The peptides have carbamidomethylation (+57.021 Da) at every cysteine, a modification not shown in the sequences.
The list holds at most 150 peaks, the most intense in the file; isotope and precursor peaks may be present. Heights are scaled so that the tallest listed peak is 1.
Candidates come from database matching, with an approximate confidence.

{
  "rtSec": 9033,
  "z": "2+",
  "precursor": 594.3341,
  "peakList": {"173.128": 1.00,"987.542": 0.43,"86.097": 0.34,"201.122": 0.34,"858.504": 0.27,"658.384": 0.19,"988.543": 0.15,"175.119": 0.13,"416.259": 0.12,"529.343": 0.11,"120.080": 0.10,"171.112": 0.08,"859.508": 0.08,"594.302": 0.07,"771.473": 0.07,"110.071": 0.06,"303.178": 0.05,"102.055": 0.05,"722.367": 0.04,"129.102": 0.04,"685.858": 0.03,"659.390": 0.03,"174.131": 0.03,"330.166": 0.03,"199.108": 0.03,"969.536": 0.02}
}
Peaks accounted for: {"86.097": "immonium L/I", "102.055": "immonium E", "173.128": "a2", "174.131": "a2 isotope", "175.119": "y1", "201.122": "b2", "303.178": "y2", "330.166": "b3", "416.259": "y3", "529.343": "y4", "658.384": "y5", "659.390": "y5 isotope", "771.473": "y6", "858.504": "y7", "859.508": "y7 isotope", "969.536": "y8-H2O", "987.542": "y8", "988.543": "y8 isotope"}
Proposed sequence: SIESLEILQR
Conf.: 99%
Lower-ranked matches: none
Calculated mass: 1186.6558 Da
Precursor mass error: -1.8 ppm
Share of listed intensity explained: 89%
Backbone bonds with an ion: 8 of 9
Protein match: Uncharacterized protein (PP_1788, Q88LY8)
Protein positions: 88-97
Species: Pseudomonas putida

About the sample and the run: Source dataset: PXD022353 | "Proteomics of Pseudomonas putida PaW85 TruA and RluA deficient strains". Organism of origin: Pseudomonas putida KT2440. The sample: strain: PaW85 (KT2440 isogenic); material: whole cells; genotype: rluA deletion; medium: M9 glucose + casamino acids; time: mid-log phase. Protease: trypsin. What were the spectra measured on? LTQ Orbitrap XL.